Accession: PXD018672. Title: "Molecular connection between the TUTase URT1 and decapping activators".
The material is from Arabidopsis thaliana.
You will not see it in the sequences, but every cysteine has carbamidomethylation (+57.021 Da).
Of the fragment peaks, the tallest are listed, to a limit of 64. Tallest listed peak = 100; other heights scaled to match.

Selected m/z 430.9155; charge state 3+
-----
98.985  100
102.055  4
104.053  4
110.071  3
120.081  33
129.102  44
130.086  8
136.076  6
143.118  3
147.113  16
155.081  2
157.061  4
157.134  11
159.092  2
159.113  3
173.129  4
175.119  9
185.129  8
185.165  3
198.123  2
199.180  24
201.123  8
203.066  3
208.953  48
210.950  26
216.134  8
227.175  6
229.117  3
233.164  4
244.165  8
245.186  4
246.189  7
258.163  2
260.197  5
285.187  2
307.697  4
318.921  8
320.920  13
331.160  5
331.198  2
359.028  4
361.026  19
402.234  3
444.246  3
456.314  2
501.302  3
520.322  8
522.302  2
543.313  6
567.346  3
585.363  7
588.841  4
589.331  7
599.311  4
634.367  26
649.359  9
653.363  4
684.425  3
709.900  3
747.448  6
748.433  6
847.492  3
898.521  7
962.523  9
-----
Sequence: ISKDVVEM[+15.9949]LLK
Certainty: 99%
Precursor mass error: -1.4 ppm
Share of listed intensity explained: 25%
Neutral mass: 1289.725 Da
Fragment annotation:
-----
98.985  100 <unassigned>
102.055  4 <imm. E>
104.053  4 <imm. M>
110.071  3 <unassigned>
120.081  33 <unassigned>
129.102  44 <y1-H2O>
130.086  8 <y1-NH3>
136.076  6 <unassigned>
143.118  3 <unassigned>
147.113  16 <y1>
155.081  2 <unassigned>
157.061  4 <unassigned>
157.134  11 <unassigned>
159.092  2 <unassigned>
159.113  3 <unassigned>
173.129  4 <a2>
175.119  9 <unassigned>
185.129  8 <unassigned>
185.165  3 <unassigned>
198.123  2 <unassigned>
199.180  24 <unassigned>
201.123  8 <b2>
203.066  3 <unassigned>
208.953  48 <unassigned>
210.950  26 <unassigned>
216.134  8 <unassigned>
227.175  6 <unassigned>
229.117  3 <unassigned>
233.164  4 <unassigned>
244.165  8 <unassigned>
245.186  4 <unassigned>
246.189  7 <unassigned>
258.163  2 <unassigned>
260.197  5 <y2>
285.187  2 <unassigned>
307.697  4 <unassigned>
318.921  8 <unassigned>
320.920  13 <unassigned>
331.160  5 <unassigned>
331.198  2 <unassigned>
359.028  4 <unassigned>
361.026  19 <unassigned>
402.234  3 <unassigned>
444.246  3 <b4>
456.314  2 <y4-CH4SO>
501.302  3 <unassigned>
520.322  8 <unassigned>
522.302  2 <unassigned>
543.313  6 <b5>
567.346  3 <unassigned>
585.363  7 <y5-CH4SO>
588.841  4 <unassigned>
589.331  7 <y10++>
599.311  4 <unassigned>
634.367  26 <unassigned>
649.359  9 <y5>
653.363  4 <unassigned>
684.425  3 <y6-CH4SO>
709.900  3 <unassigned>
747.448  6 <unassigned>
748.433  6 <y6>
847.492  3 <y7>
898.521  7 <y8-CH4SO>
962.523  9 <y8>
-----